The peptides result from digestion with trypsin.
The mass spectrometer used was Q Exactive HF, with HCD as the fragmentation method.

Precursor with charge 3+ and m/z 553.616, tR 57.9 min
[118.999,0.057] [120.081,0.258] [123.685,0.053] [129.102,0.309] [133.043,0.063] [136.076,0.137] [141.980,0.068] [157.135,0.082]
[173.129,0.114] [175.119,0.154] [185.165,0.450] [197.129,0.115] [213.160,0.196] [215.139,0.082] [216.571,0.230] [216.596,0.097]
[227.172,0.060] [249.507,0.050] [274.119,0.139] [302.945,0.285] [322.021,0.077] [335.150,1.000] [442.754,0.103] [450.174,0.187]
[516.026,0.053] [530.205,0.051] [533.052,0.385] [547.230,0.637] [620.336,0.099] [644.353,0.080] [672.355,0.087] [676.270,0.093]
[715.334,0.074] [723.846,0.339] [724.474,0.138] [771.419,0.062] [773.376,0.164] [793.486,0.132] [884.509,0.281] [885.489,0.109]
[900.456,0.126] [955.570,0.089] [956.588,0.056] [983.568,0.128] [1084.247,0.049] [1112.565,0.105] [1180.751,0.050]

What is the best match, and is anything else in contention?
IVLRLEC[Carbamidomethyl]VEPN[Deamidated]C[Carbamidomethyl]R (0.99)

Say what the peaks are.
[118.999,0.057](?) [120.081,0.258](?) [123.685,0.053](?) [129.102,0.309](?) [133.043,0.063](imm(C(cam))) [136.076,0.137](?) [141.980,0.068](?) [157.135,0.082](?)
[173.129,0.114](?) [175.119,0.154](y1) [185.165,0.450](a2) [197.129,0.115](?) [213.160,0.196](b2) [215.139,0.082](?) [216.571,0.230](?) [216.596,0.097](?)
[227.172,0.060](?) [249.507,0.050](?) [274.119,0.139](y4++) [302.945,0.285](?) [322.021,0.077](?) [335.150,1.000](y2) [442.754,0.103](b7++) [450.174,0.187](y3)
[516.026,0.053](?) [530.205,0.051](y4-NH3) [533.052,0.385](?) [547.230,0.637](y4) [620.336,0.099](?) [644.353,0.080](?) [672.355,0.087](?) [676.270,0.093](y5)
[715.334,0.074](y11-NH3++) [723.846,0.339](y11++) [724.474,0.138](b6) [771.419,0.062](?) [773.376,0.164](y12++) [793.486,0.132](?) [884.509,0.281](b7) [885.489,0.109](?)
[900.456,0.126](?) [955.570,0.089](?) [956.588,0.056](?) [983.568,0.128](b8) [1084.247,0.049](?) [1112.565,0.105](?) [1180.751,0.050](?)

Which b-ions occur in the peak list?
b2, b6, b7 and b8.